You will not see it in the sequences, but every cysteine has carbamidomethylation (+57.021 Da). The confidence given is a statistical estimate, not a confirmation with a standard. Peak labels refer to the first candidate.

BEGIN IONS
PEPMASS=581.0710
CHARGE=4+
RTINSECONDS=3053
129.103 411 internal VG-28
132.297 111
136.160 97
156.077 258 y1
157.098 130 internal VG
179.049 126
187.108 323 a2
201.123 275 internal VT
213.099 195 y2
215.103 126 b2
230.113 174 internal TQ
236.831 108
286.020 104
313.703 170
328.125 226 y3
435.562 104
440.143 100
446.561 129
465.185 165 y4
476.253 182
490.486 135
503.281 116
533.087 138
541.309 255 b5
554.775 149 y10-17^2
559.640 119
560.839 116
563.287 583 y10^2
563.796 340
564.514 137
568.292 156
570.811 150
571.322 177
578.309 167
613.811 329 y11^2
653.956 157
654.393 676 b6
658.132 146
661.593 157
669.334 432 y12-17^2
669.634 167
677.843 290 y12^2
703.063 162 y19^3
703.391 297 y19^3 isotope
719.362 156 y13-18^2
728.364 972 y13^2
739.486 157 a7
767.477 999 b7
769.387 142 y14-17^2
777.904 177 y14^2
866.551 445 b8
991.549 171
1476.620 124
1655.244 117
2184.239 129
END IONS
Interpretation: DVGRLLIVTQTPARAHKHDGH
Probability: 0.99
Lower-ranked matches: n/a
Elemental formula: C100H165N35O29 | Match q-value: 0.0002 | Protein match: La-related protein 1-like (LOC113508673, A0A7E5X2W4) | Protein's organism: Trichoplusia ni | Measured neutral mass: 2320.255 Da | Order not fixed by the main ion series: D1-V2, G3-L5, P12-K17

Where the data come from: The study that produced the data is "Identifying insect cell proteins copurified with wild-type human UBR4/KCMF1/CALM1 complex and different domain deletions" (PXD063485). Sampled organism(s): Trichoplusia ni. Sample conditions: strain: High Five cells; material: purified recombinant human UBR4/KCMF1/CALM1 complex with copurified insect proteins; extract: HisTrap affinity and size-exclusion purification. Protease for the digest: Asp-N. MS2 spectra: HCD, acquired on Orbitrap Exploris 480.